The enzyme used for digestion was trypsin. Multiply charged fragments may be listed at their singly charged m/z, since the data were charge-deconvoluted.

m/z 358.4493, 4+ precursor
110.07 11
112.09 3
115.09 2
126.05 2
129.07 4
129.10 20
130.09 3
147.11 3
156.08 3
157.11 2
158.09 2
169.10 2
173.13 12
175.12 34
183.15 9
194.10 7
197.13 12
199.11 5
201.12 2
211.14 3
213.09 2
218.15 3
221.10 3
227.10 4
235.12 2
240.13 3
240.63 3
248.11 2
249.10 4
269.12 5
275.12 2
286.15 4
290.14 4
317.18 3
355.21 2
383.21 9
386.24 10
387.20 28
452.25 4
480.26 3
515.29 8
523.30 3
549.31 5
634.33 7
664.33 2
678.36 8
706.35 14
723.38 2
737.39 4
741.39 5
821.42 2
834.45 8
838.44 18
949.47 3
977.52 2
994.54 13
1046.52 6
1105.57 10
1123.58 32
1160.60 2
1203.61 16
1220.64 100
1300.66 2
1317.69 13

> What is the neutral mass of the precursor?
Applying (m/z − 1.00728) × 4 yields 1429.768 Da.

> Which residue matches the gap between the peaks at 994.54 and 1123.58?
The separation is 129.04, consistent with glutamate (E) at residue mass 129.04.

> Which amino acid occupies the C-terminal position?
R (arginine).

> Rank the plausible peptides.
LPPERPPEKPDR, probability 0.99

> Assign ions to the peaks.
  1220.64 y(10)
  175.12 y(1)
  1123.58 y(9)
  387.20 y(3)
  838.44 y(7)
  1203.61 y(10)-17
  706.35 internal PERPPE
  994.54 y(8)
  1317.69 y(11)
  1105.57 y(9)-18
  383.21 internal PER
  183.15 a(2)
  515.29 y(4)
  194.10 y(3)^2
  199.11 internal PE-28
  741.39 y(6)
  452.25 internal PPEK
  286.15 internal ER
  227.10 internal PE
  290.14 y(2)
  211.14 b(2)
  112.09 imm. R-17
  480.26 internal PPER
  977.52 y(8)-17
  1300.66 y(11)-17
  157.11 y(1)-18
  213.09 internal PD
  664.33 internal PPEKPD
  158.09 y(1)-17
  821.42 y(7)-17
  723.38 y(6)-18

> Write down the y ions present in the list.
y1, y2, y3, y4, y6, y7, y8, y9, y10 and y11.

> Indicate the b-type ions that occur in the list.
b2.

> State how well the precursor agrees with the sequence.
With a calculated m/z of 358.4492, the error comes to +0.2 ppm.

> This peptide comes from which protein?
E3 ubiquitin-protein ligase CBL (LOC118276676, A0A9R0EZ85, Spodoptera frugiperda), residues 813 to 824 (not unique: other genes encoding it, 2).